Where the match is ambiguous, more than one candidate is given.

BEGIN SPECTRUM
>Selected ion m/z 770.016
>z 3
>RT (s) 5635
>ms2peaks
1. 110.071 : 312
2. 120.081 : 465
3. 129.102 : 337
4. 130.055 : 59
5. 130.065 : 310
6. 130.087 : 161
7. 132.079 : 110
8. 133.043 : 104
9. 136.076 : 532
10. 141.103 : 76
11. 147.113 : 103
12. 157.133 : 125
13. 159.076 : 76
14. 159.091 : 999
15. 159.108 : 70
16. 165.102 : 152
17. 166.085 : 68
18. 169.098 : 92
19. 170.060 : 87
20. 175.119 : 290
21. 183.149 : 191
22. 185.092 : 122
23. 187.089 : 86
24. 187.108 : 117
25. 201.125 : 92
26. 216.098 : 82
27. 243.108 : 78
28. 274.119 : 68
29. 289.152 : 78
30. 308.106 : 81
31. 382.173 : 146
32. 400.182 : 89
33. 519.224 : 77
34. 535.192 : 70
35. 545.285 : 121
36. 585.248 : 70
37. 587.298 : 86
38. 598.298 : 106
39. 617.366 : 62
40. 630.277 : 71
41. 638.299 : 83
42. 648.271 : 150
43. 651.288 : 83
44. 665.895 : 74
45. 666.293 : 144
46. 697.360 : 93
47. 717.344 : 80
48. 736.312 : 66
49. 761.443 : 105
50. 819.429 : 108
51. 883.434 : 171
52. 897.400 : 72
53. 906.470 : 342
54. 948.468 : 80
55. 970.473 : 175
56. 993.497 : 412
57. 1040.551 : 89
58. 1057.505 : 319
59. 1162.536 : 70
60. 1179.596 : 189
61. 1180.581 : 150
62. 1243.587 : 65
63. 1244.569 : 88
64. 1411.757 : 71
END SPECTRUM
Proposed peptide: FC(cam)GTSLPSSQWSSGEVM(ox)YLR (very likely, 90%)
PTMs: carbamidomethylation on C2 and oxidation on M17; Theoretical neutral mass: 2307.0300 Da; From protein: Cubilin (CUBN, O60494); Position in protein: 2296-2315; Protein's organism: Homo sapiens
Peak identities: y1 = 175.119 | y4 = 598.298 | y5 = 697.360 | y7 = 883.434 | y8 = 970.473 | y9 = 1057.505 | y10 = 1243.587 | b2 = 308.106 | b6 = 666.293 | y8-64 = 906.470 | y9-64 = 993.497 | b5-18 = 535.192 | b6-18 = 648.271 | a6 = 638.299 | PSSQ internal = 400.182 | imm. F = 120.081 | imm. C(cam) = 133.043 | imm. Y = 136.076 | imm. W = 159.091

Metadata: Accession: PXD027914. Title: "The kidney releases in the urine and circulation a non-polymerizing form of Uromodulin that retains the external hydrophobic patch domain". organism=Homo sapiens. Sample details: material: urine; method: Orbitrap Exploris 480, FAIMS 3 compensation voltages, 180 min gradient. Enzymatic digestion was performed using trypsin. Fragmented using HCD.